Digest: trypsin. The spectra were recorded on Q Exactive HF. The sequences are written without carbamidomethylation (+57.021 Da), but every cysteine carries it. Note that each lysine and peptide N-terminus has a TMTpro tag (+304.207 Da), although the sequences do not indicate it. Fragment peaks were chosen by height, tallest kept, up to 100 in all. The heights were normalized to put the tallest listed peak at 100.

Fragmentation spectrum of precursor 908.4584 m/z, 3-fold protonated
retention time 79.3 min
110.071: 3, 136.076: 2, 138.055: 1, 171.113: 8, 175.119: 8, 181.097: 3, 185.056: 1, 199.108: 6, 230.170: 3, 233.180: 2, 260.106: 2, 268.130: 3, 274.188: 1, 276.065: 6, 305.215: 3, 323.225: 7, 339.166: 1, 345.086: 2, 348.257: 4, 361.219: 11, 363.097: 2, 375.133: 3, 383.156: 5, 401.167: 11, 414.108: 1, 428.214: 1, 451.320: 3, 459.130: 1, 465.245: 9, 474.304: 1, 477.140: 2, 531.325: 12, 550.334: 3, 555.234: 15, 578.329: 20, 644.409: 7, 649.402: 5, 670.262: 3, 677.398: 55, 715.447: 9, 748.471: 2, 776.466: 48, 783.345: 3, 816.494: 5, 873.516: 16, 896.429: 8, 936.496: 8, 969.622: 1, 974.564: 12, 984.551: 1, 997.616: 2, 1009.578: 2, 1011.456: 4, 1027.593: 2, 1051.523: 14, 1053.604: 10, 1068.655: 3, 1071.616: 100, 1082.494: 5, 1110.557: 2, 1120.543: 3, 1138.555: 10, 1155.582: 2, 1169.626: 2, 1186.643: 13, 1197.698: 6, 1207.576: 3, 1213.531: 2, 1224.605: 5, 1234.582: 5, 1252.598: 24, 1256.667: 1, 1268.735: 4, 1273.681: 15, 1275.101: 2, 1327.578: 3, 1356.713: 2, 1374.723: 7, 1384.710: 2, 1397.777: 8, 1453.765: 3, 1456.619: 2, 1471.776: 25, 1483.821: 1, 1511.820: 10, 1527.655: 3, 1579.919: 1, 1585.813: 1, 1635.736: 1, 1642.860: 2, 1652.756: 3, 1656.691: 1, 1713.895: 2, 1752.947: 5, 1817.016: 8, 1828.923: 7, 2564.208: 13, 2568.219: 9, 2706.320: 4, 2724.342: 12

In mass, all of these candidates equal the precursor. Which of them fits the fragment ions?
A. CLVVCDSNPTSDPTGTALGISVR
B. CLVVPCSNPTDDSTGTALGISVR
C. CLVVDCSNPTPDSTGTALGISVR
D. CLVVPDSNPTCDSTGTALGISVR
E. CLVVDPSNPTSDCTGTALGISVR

A, which is CLVVCDSNPTSDPTGTALGISVR.

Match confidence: high
What each peak is: y1 175.12; y2 274.19; y3 361.22; y4 474.30; y5 531.33; y6 644.41; y7 715.45; y8 816.49; y9 873.52; y10 974.56; y11 1071.62; y12 1186.64; y13 1273.68; y14 1374.72; y15 1471.78; y16 1585.81; b1 465.25; b2 578.33; b3 677.40; b4 776.47; b5 936.50; b6 1051.52; b7 1138.56; b8 1252.60; b12 1652.76; y11-H2O 1053.60; y12-NH3 1169.63; y14-H2O 1356.71; y15-H2O 1453.77; b7-H2O 1120.54; b8-H2O 1234.58; b12-NH3 1635.74; a2 550.33; a3 649.40; a4 748.47; a7 1110.56; a8 1224.61; LG internal 171.11; PT-H2O internal 181.10; PT internal 199.11; VC internal 260.11; CD internal 276.07; CDS-H2O internal 345.09; CDS internal 363.10; VCD internal 375.13; PTSD internal 401.17; PTGTA internal 428.21; CDSN internal 477.14; intact tag 305.22